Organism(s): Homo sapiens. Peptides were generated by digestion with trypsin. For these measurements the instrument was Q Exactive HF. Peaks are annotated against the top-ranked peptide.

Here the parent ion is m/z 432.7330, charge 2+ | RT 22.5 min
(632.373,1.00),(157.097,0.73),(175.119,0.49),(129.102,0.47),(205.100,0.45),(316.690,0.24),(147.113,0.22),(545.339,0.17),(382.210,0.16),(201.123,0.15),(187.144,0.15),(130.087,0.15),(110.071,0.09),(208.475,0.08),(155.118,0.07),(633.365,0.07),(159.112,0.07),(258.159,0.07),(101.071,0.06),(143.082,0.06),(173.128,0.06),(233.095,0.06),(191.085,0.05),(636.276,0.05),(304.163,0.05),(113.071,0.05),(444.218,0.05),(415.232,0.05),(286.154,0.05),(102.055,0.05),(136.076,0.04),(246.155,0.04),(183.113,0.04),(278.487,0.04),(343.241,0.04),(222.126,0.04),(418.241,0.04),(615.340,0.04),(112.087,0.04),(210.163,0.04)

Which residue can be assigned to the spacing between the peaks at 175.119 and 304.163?
Gap of 129.044 observed, consistent with residue mass 129.043 for glutamate (E).

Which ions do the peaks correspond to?
175.119 -> y1 +R | 304.163 -> y2 +E | 545.339 -> y4 +IK | 632.373 -> y5 +S | 316.690 -> y5²⁺ | 382.210 -> y6²⁺ +M | 233.095 -> b2 +TM | 286.154 -> y2-H2O | 415.232 -> y3-NH3 | 615.340 -> y5-NH3 | 205.100 -> a2 | 173.128 -> internal SI-CO | 183.113 -> internal SI-H2O | 201.123 -> internal SI | 102.055 -> immonium E | 112.087 -> immonium R-NH3

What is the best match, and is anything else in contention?
  TMSIKER (confidence 0.95)

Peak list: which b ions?
b2.

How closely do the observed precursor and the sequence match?
Theory gives m/z 432.7340; the error is then -2.4 ppm.

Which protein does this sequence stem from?
Supervillin (SVIL, O95425), residues 1124 to 1130.